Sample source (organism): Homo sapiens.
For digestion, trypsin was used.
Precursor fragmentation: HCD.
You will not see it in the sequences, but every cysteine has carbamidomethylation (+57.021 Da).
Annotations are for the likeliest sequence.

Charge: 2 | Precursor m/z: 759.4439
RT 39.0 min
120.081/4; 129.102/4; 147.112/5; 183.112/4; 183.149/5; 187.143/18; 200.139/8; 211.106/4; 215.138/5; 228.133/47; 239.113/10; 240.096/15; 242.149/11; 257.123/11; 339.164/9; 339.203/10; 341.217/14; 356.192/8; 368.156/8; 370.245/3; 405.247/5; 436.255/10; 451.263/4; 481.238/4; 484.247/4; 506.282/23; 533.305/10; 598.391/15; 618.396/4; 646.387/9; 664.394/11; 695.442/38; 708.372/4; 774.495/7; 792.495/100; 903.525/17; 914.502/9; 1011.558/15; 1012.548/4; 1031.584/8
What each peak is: 147.112 y1 +K; 598.391 y5; 695.442 y6 +P; 792.495 y7 +P; 228.133 b2 +IN; 341.217 b3 +L; 129.102 y1-H2O; 370.245 y3-H2O; 903.525 y8-NH3; 1031.584 y9-NH3; 211.106 b2-NH3; 451.263 b4-H2O; 708.372 b6-NH3; 200.139 a2; 242.149 internal-LQ; 257.123 internal-QQ; 339.203 internal-PLQ; 356.192 internal-NLQ; 405.247 internal-PPPL; 436.255 internal-PPLQ; 484.247 internal-NLQQ; 533.305 internal-PPPLQ; 646.387 internal-PPPLQI
Top hit: INLQQQPPPLQIK isolated at M+1
P(correct): 0.90
Close rivals: none in contention
Formula: C69H117N19O19
Calculated mass: 1515.8773 Da
Matched intensity: 70%
Cleavages seen: 6 of 12
Order not fixed by the main ion series: I1-N2, P9-I12